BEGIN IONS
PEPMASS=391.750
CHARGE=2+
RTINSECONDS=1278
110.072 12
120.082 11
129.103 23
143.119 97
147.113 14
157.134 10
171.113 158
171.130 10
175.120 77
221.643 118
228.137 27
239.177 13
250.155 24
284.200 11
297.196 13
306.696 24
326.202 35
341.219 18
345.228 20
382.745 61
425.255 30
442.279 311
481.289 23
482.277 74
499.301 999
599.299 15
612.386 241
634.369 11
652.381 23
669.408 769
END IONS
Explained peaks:
| m/z | ion |
|---|---|
| 175.12 | y1 +R |
| 345.23 | y3 +GI |
| 442.28 | y4 +P |
| 221.64 | y4++ |
| 499.30 | y5 +G |
| 250.16 | y5++ |
| 612.39 | y6 +I |
| 306.70 | y6++ |
| 669.41 | y7 +G |
| 171.11 | b2 +LG |
| 284.20 | b3 +I |
| 341.22 | b4 +G |
| 425.26 | y4-NH3 |
| 482.28 | y5-NH3 |
| 652.38 | y7-NH3 |
| 143.12 | a2 |
| 382.75 | precursor-H2O++ |
| 228.14 | internal-GIG |
Putative peptide: LGIGPGIR
Estimated probability: 99%
Other possibilities: none
Mods: none; Share of listed intensity explained: 94%; Bonds covered: 6 of 7; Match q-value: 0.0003; Protein match: tRNA (adenine(58)-N(1))-methyltransferase TrmI (C3Y92_07690, A0A4P6HKH0); Position in protein: 89-96; Precursor neutral mass: 781.485 Da

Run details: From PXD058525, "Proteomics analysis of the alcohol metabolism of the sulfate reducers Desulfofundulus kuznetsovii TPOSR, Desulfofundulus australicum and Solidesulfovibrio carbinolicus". Sample conditions: material: cells; genotype: wild type; treatment: electron donor: methanol; dose: 20 mM; medium: sulfate basal medium with cobalt and vitamin B12; time: mid-exponential phase. Enzyme used for proteolysis: trypsin. Spectra from Orbitrap Exploris 480, fragmentation method HCD.